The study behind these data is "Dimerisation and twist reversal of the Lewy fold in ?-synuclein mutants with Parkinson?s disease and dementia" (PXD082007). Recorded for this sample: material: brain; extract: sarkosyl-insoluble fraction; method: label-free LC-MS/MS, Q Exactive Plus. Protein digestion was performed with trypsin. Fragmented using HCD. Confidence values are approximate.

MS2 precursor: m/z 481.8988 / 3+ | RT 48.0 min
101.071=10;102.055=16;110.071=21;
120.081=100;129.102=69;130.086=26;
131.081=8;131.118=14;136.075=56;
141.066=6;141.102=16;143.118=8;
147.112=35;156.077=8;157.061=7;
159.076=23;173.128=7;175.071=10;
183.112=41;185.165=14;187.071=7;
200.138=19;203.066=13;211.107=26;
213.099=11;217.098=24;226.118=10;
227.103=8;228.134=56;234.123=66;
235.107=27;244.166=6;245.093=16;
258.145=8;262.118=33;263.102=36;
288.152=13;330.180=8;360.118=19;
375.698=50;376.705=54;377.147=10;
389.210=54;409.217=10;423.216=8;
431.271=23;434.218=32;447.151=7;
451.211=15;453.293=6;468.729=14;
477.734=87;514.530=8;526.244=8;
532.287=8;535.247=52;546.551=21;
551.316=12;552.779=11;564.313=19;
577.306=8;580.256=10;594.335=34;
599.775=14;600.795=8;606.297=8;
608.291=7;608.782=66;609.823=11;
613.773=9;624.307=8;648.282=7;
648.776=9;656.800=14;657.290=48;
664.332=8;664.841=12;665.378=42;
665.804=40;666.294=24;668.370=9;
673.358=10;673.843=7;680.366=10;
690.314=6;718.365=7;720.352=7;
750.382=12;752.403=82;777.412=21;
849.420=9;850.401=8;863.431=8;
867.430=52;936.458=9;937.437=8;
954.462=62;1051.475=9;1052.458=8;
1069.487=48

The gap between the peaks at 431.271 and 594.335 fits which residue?
Difference 163.064, in line with tyrosine (Y) (residue mass 163.063).

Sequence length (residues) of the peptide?
It has 12 residues.

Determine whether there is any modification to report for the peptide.
Yes (deamidation on N6).

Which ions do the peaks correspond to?
147.11  y1
431.27  y3
594.34  y4
665.38  y5
752.40  y6
376.71  y6²⁺
867.43  y7
434.22  y7²⁺
954.46  y8
477.73  y8²⁺
1069.49  y9
535.25  y9²⁺
608.78  y10²⁺
665.80  y11²⁺
228.13  b2
129.10  y1-H2O
130.09  y1-NH3
258.15  y2-NH3
577.31  y4-NH3
849.42  y7-H2O
850.40  y7-NH3
936.46  y8-H2O
937.44  y8-NH3
468.73  y8-H2O²⁺
1051.48  y9-H2O
1052.46  y9-NH3
526.24  y9-H2O²⁺
599.78  y10-H2O²⁺
656.80  y11-H2O²⁺
657.29  y11-NH3²⁺
211.11  b2-NH3
200.14  a2
131.08  int SA-CO
141.07  int SA-H2O
159.08  int SA
175.07  int DS-CO
203.07  int DS
234.12  int NF-CO
235.11  int AY
262.12  int NF
263.10  int FD
377.15  int NFD
101.07  imm Q
120.08  imm F
136.08  imm Y

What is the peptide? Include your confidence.
INFDSN(+0.98)SAYRQK
Confidence: 0.99

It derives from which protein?
Succinate--CoA ligase [ADP-forming] subunit beta, mitochondrial (SUCLA2, Q9P2R7), residues 275 to 286.

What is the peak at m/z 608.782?
You are looking at y10²⁺ at m/z 608.782, which corresponds to the last 10 residues (FDSNSAYRQK), charge 2+.

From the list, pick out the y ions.
y1, y3, y4, y5, y6, y7, y8, y9, y10 and y11.